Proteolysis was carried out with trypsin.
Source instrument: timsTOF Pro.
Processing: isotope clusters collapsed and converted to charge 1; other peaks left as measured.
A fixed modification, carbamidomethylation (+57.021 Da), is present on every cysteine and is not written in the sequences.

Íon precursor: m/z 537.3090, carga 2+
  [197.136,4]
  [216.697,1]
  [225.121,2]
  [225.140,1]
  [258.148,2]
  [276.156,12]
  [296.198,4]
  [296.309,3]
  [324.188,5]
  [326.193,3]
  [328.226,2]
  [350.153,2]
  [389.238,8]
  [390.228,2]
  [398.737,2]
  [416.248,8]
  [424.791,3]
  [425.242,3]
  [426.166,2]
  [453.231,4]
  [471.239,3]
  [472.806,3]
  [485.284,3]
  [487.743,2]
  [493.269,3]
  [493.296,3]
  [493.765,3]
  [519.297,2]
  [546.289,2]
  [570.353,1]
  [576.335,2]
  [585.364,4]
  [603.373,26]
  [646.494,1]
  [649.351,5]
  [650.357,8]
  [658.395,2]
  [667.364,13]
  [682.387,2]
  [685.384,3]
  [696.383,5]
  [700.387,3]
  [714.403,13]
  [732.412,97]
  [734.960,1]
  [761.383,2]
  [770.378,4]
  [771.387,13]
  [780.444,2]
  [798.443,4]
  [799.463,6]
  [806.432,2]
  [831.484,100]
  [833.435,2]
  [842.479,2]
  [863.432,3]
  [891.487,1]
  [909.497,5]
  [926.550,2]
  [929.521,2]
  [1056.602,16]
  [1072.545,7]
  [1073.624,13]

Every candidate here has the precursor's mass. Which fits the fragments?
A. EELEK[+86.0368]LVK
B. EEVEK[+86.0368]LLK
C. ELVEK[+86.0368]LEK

The answer is C, ELVEK[+86.0368]LEK.

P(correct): 90%
Annotated peaks: 225.121 is b2-H2O; 258.148 is y2-H2O; 276.156 is y2; 324.188 is b3-H2O; 328.226 is int K[+86.0368]L; 389.238 is y3; 416.248 is y6²⁺; 453.231 is b4-H2O; 471.239 is b4; 585.364 is y4-H2O; 603.373 is y4; 667.364 is b5-H2O; 685.384 is b5; 714.403 is y5-H2O; 732.412 is y5; 780.444 is b6-H2O; 831.484 is y6; 909.497 is b7-H2O; 926.550 is y7-H2O